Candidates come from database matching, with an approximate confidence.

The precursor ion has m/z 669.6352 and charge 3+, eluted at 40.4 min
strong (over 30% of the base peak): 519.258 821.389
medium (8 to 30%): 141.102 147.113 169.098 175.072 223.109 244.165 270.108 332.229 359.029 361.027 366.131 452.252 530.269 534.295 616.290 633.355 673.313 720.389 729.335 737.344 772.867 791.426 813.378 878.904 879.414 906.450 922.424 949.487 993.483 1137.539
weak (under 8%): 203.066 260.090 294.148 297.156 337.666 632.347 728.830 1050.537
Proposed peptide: YSDPAQNGDAASPGSGSNRR, probability 0.90
Modified residues: none | Formula: C79H123N29O33 | Calculated mass: 2005.8838 Da | Precursor mass error: -0.0 ppm | Explained intensity: 53% | Backbone bonds with an ion: 8 of 19 | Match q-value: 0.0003 | Residues whose order the peaks leave open: G8-D9, A10-R20
Ions assigned:
821.389 → y17(2+)
530.269 → y11(2+)
673.313 → y14(2+)
616.290 → y13(2+)
737.344 → y15(2+)
772.867 → y16(2+)
922.424 → y19(2+)
223.109 → a2
729.335 → y15-NH3(2+) iso1
169.098 → int PA
141.102 → int PA-CO
175.072 → int SD-CO
366.131 → b3
878.904 → y18(2+)
728.830 → y15-NH3(2+)
297.156 → int PAQ
203.066 → int SD

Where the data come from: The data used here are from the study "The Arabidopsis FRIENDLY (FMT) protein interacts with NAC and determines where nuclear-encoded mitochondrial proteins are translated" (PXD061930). Organism(s): Arabidopsis thaliana. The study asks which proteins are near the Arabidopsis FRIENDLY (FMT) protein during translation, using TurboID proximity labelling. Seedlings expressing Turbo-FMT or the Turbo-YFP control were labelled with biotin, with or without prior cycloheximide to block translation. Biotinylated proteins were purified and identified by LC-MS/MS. Seedlings grown 8 days in liquid medium, labelled 6 h with 100 µM biotin (optionally 1 h cycloheximide pre-treatment); streptavidin purification of biotinylated proteins, on-bead trypsin digestion; EASY-nLC 1000 with Q Exactive Plus. Conditions of this sample: material: seedlings; time: 8 days growth, 6 h biotin labelling; medium: liquid medium; extract: streptavidin-purified biotinylated proteins, on-bead trypsin digest. Digest: trypsin. Instrument of acquisition: Q Exactive Plus.